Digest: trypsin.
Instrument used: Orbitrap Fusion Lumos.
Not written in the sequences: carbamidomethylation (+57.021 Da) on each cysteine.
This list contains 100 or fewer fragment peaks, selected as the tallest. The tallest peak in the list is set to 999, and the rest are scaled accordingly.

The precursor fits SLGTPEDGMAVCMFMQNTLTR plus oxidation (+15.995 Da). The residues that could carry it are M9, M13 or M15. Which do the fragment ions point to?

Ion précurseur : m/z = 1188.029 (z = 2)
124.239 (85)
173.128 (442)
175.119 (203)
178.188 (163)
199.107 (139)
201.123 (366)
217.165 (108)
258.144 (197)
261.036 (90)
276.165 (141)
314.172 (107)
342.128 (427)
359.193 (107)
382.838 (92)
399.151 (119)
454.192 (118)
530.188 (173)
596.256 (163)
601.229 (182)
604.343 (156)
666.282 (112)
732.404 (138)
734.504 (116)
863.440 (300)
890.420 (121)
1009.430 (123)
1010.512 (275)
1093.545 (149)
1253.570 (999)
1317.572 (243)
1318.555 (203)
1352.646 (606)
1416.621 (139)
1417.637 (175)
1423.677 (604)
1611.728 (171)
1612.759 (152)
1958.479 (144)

M13 bears the modification, and the peptide is SLGTPEDGMAVCM[+15.9949]FMQNTLTR. M13 fits y7 at 863.440 and y8 at 1010.512; the alternative, M15, fails to. M13 accounts for y10 at 1317.572 and y11 at 1416.621, which M9 cannot do.

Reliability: firm
Explained peaks: 173.128 a2, 175.119 y1, 201.123 b2, 258.144 b3, 276.165 y2, 342.128 int(PED), 359.193 b4, 399.151 int(PEDG), 530.188 int(PEDGM), 601.229 int(PEDGMA), 604.343 y5, 732.404 y6, 863.440 y7, 1010.512 y8, 1093.545 y9-CH4SO, 1253.570 y10-CH4SO, 1317.572 y10, 1352.646 y11-CH4SO, 1416.621 y11, 1417.637 y11 isotope, 1423.677 y12-CH4SO